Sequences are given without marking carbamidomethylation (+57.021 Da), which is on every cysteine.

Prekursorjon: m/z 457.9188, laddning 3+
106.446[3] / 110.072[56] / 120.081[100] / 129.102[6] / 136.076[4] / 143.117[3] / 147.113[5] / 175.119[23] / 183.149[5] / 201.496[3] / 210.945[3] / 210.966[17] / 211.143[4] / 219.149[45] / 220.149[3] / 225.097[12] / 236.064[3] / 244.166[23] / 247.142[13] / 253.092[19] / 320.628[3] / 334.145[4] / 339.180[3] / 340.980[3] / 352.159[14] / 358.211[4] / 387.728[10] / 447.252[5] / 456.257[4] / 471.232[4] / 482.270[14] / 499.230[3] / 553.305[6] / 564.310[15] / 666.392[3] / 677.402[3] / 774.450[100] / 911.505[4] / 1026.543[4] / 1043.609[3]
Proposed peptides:
1) VFVDHPLFLER, 0.99
Modified residues: none; Chemical formula: C66H98N16O16; Calculated mass: 1370.7347 Da; Mass error: -0.1 ppm; Share of listed intensity explained: 80%; Backbone bonds with an ion: 7 of 10; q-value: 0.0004; Measured neutral mass: 1370.735 Da; Residues whose order the peaks leave open: V1-F2, F8-E10
Annotated peaks: imm. H = 110.07, imm. F = 120.08, y1 = 175.12, internal PL-CO = 183.15, internal PL = 211.14, a2 = 219.15, internal DH-CO = 225.10, b2 = 247.14, internal DH = 253.09, b6-H2O++ = 339.18, internal VDH = 352.16, internal PLF = 358.21, y6++ = 387.73, y7-H2O++ = 447.25, y7++ = 456.26, internal FVDH = 499.23, y4 = 564.31, y5 = 677.40, y6 = 774.45, y7 = 911.51, y8 = 1026.54

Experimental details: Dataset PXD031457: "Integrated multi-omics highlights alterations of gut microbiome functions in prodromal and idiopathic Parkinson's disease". Experimental condition: organism: human gut metagenome; material: feces. The enzyme used for digestion was trypsin. The spectra were recorded on Q Exactive HF.